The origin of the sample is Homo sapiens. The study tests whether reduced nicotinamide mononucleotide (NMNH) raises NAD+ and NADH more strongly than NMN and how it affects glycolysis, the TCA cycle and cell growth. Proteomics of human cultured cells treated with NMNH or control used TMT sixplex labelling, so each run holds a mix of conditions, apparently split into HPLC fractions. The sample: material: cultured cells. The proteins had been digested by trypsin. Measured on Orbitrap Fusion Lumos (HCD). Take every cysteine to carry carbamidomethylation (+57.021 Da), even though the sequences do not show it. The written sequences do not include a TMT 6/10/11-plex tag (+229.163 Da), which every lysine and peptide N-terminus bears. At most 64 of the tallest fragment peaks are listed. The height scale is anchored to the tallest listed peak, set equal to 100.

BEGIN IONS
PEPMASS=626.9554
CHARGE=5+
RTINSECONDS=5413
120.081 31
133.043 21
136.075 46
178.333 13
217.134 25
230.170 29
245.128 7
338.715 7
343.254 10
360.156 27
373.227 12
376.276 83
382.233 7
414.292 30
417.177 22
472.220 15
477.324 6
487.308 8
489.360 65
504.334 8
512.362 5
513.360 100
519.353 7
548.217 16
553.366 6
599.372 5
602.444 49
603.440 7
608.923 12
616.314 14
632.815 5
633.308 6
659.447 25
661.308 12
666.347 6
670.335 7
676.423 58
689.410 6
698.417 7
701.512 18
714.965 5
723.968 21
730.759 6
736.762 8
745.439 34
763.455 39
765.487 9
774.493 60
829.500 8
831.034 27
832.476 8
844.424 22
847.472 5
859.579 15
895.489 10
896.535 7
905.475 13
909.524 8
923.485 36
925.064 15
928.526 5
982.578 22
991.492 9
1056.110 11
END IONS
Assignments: 376.276 -> y1 +K | 489.360 -> y2 +I | 602.444 -> y3 +L | 701.512 -> y4 +V | 859.579 -> y6 +GT | 608.923 -> y7++ +K | 659.447 -> y8++ +T | 723.968 -> y9++ +E | 774.493 -> y10++ +T | 831.034 -> y11++ +I | 925.064 -> y13++ +GM | 982.578 -> y14++ +D | 1056.110 -> y15++ +F | 736.762 -> y16+++ +P | 343.254 -> b1 +I | 414.292 -> b2 +A | 513.360 -> b3 +V | 676.423 -> b4 +Y | 763.455 -> b5 +S | 923.485 -> b6 +C | 714.965 -> y9-H2O++ | 765.487 -> y10-H2O++ | 745.439 -> b5-H2O | 905.475 -> b6-H2O | 895.489 -> a6 | 217.134 -> internal-PF-CO | 245.128 -> internal-PF | 360.156 -> internal-PFD | 417.177 -> internal-PFDG | 548.217 -> internal-PFDGM | 120.081 -> imm F | 133.043 -> imm C(cam) | 136.075 -> imm Y | 230.170 -> whole tag
Assignment: IAVYSCPFDGMITETKGTVLIK
Match confidence: very strong
PTMs: only the fixed ones; Formula: C134[13C]12H239N28[15N]3O39S2; Cleavages seen: 19 of 21; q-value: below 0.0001; Protein: T-complex protein 1 subunit theta (CCT8, P50990); Protein positions: 239-260